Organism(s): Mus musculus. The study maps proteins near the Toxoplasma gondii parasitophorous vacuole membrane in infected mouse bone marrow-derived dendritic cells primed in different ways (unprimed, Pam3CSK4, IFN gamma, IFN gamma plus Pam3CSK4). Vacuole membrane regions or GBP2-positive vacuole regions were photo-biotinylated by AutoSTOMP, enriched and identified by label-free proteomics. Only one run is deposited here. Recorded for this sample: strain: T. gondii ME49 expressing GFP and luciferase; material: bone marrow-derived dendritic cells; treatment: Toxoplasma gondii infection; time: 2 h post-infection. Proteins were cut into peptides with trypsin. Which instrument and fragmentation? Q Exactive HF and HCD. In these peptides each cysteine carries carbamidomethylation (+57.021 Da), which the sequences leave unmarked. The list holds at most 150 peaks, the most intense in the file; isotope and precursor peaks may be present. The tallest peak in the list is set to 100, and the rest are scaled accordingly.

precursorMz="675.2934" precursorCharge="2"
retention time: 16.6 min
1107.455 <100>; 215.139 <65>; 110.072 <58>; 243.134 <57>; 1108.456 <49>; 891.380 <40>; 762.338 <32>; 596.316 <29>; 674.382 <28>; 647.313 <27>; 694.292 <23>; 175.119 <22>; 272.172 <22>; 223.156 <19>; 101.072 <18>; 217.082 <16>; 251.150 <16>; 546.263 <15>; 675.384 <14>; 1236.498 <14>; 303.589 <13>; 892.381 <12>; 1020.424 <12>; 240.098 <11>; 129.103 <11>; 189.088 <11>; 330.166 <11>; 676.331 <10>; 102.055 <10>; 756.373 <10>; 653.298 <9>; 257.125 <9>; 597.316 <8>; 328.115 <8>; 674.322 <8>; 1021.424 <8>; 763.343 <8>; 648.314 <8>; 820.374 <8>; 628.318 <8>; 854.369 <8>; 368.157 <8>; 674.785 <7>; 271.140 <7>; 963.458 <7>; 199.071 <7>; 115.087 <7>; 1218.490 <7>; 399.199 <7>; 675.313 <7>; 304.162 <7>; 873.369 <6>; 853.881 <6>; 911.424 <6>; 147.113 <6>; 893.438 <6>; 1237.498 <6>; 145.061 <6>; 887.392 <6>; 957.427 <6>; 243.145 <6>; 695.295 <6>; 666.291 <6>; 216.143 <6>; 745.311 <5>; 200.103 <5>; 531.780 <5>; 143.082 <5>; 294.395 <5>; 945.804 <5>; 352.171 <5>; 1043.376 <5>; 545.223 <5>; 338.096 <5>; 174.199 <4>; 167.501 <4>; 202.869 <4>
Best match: IESEEDTNQER - almost certain
Mods: none; Chemical formula: C52H84N16O26; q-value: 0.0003; Neutral mass: 1348.572 Da; Order taken from the database: N8-Q9
Peak labels: y9 1107.455, a2 215.139, b2 243.134, y9 isotope 1108.456, y7 891.380, y6 762.338, y5 647.313, y1 175.119, imm Q 101.072, int ES 217.082, y4 546.263, y10 1236.498, y7 isotope 892.381, y8 1020.424, int ES-CO 189.088, b3 330.166, imm E 102.055, y8 isotope 1021.424, y6 isotope 763.343, y5 isotope 648.314, int ES-H2O 199.071, y10-H2O 1218.490, y2 304.162, y7-H2O 873.369, y10 isotope 1237.498, parent-H2O^2+ 666.291, a2 isotope 216.143, y6-NH3 745.311, y9-H2O^2+ 545.223